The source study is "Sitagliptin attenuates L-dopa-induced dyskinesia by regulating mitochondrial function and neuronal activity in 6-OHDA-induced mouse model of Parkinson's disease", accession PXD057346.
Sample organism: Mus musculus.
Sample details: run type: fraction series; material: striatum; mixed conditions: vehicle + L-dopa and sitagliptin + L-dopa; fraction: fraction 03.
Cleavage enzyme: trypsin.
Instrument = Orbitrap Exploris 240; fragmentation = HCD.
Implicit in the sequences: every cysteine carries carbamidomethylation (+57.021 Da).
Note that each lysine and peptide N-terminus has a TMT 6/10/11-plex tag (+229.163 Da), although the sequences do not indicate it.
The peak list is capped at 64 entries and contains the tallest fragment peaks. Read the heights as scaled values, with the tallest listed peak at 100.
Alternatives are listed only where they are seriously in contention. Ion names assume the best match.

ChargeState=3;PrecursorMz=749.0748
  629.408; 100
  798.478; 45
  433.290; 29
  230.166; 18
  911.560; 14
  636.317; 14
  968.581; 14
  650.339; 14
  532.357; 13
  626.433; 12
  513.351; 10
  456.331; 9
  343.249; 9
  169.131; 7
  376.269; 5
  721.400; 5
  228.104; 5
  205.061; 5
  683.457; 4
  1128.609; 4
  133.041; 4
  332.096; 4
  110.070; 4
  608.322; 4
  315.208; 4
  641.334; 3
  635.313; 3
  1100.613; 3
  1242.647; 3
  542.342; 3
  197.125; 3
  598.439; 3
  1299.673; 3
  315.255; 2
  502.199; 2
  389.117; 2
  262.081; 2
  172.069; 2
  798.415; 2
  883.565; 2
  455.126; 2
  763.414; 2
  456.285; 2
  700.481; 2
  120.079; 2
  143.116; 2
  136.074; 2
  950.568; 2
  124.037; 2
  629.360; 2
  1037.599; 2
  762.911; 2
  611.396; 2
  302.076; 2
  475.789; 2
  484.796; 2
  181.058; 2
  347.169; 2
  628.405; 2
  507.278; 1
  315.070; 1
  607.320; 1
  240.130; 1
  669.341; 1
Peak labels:
376.269  y1 +K
433.290  y2 +G
532.357  y3 +V
629.408  y4 +P
315.208  y4^2+
343.249  b1 +I
456.331  b2 +L
513.351  b3 +G
626.433  b4 +L
683.457  b5 +G
798.478  b6 +D
911.560  b7 +L
968.581  b8 +G
1128.609  b9 +C
1242.647  b10 +N
1299.673  b11 +G
611.396  y4-H2O
950.568  b8-H2O
315.255  a1
598.439  a4
883.565  a7
1100.613  a9
169.131  PV-CO internal
172.069  NG internal
197.125  PV internal
205.061  GM[Oxidation] internal
262.081  GM[Oxidation]G internal
332.096  GCN internal
389.117  GCNG internal
133.041  C(cam) immonium
230.166  cleaved tag
Top candidate: ILGLGDLGCNGM[Oxidation]GIPVGK [0.99]
Share of listed intensity explained: 78%
Bonds covered: 15 of 17
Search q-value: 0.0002
Protein match: NADP-dependent malic enzyme (Me1, P06801)
Organism: Mus musculus
Order not shown by the fragments: M12-I14